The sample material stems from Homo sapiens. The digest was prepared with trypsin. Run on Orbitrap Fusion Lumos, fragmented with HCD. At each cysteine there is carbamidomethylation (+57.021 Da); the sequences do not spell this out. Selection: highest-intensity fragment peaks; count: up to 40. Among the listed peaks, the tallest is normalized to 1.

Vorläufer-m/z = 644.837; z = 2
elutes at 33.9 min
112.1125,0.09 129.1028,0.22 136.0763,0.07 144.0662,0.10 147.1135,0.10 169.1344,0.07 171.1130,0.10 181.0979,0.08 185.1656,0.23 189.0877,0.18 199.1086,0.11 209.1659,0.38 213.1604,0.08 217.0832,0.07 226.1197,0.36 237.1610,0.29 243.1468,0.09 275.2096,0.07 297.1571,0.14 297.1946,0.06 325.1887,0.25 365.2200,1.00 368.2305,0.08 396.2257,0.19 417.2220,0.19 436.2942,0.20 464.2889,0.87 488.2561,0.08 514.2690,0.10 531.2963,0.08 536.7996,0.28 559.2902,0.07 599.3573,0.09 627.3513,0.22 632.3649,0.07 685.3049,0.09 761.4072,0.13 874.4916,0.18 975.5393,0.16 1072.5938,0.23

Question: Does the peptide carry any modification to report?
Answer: No reportable modification.

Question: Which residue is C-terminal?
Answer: Lysine, written K.

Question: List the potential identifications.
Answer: DTPTLEEDLKK (99%)

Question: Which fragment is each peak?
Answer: 536.7996 is y9^2; 1072.5938 is y9; 129.1028 is y1-18; 189.0877 is a2; 874.4916 is y7; 975.5393 is y8; 761.4072 is y6; 147.1135 is y1; 275.2096 is y2; 217.0832 is b2; 632.3649 is y5

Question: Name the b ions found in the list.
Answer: b2.

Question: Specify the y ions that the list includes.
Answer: y1, y2, y5, y6, y7, y8 and y9.